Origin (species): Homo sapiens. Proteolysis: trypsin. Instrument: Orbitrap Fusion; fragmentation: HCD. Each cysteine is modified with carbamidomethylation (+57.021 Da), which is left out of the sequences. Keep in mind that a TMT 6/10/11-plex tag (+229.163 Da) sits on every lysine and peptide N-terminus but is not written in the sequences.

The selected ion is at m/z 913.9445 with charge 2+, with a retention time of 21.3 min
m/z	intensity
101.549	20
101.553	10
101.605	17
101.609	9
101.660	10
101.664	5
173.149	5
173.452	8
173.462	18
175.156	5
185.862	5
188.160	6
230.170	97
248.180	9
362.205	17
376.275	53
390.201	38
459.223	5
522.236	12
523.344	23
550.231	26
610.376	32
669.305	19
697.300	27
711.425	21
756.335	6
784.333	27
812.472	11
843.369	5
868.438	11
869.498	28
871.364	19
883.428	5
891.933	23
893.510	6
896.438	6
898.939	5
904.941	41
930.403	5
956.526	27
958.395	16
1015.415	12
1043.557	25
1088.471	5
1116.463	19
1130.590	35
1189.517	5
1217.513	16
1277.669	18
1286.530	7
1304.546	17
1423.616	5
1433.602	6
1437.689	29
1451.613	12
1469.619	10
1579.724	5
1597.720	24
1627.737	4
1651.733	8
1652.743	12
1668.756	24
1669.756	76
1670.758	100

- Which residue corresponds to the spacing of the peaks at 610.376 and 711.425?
  A residue mass of 101.048, that of threonine (T), matches the observed gap of 101.049.

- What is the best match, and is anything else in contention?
  CCFSSSGTTSFK
ID confidence: 99%

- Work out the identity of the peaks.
  y1 (376.28), y2 (523.34), y3 (610.38), y4 (711.43), y5 (812.47), y6 (869.50), y7 (956.53), y8 (1043.56), y9 (1130.59), y10 (1277.67), y11 (1437.69), b1 (390.20), b2 (550.23), b3 (697.30), b4 (784.33), b5 (871.36), b6 (958.40), b7 (1015.42), b8 (1116.46), b9 (1217.51), b10 (1304.55), b11 (1451.61), b10-18 (1286.53), b11-18 (1433.60), a1 (362.21), a2 (522.24), a3 (669.31), a4 (756.34), a5 (843.37), a6 (930.40), a8 (1088.47), a9 (1189.52), a11 (1423.62), precursor-18^2+ (904.94), whole tag (230.17)

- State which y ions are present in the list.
  y1, y2, y3, y4, y5, y6, y7, y8, y9, y10 and y11.

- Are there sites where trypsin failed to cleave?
  No, none.

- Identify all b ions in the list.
  b1, b2, b3, b4, b5, b6, b7, b8, b9, b10 and b11.